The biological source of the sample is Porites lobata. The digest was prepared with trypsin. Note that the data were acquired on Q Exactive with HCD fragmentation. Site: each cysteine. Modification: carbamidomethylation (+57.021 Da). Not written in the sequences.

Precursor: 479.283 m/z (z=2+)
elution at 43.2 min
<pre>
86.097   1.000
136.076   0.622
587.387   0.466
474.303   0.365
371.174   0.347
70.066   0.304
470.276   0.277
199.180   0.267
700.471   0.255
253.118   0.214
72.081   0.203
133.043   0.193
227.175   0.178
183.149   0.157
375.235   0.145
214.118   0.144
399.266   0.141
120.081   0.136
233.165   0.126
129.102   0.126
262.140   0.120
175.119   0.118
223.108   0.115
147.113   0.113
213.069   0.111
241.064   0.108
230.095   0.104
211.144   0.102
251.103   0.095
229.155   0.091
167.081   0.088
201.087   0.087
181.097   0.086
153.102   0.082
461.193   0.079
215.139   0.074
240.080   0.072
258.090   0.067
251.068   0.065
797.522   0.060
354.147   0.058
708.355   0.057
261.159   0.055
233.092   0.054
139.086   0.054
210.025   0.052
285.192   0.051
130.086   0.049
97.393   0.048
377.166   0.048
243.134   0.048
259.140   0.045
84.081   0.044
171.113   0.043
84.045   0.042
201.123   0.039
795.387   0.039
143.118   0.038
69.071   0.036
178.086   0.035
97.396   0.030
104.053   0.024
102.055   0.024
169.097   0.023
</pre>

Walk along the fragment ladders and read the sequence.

The precursor, m/z 479.283 with charge state 2+, has neutral mass 956.551 Da.

y series, read from the C-terminus, starting from water plus a proton (19.018):
y1 175.119: +156.101 = R
y3 375.235: +200.116 = a gap that could be L/I + S, or T + V
y4 474.303: +99.068 = V
y5 587.387: +113.084 = L/I
y6 700.471: +113.084 = L/I
y7 797.522: +97.051 = P
Last y -> MH+ (whole peptide): 160.04 = C(+57.02)

The b ions, taken from the N-terminus, build up from a proton (1.007):
b2 258.090: +257.083 = a gap that could be C(+57.02) + P, or E + Q
b3 371.174: +113.084 = L/I

Sequence with mass gaps: CPLLV<gap 200.116>R. I and L are not distinguished.

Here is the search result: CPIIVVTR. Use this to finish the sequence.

200.116 Da is VT, whose residues add up to 200.116.
The peptide's calculated mass is 956.548 Da.

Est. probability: 99%
Peak identities: y1 at 175.119, y3 at 375.235, y4 at 474.303, y5 at 587.387, y6 at 700.471, y7 at 797.522, y7^2 at 399.266, b2 at 258.090, b3 at 371.174, y2-17 at 259.140, y5-18^2 at 285.192, b2-18 at 240.080, a1 at 133.043, a2 at 230.095, precursor-18^2 at 470.276, int. PI-28 at 183.149, int. II-28 at 199.180, int. VT at 201.123, int. PI at 211.144, int. II at 227.175, immonium P at 70.066, immonium V at 72.081, immonium L/I at 86.097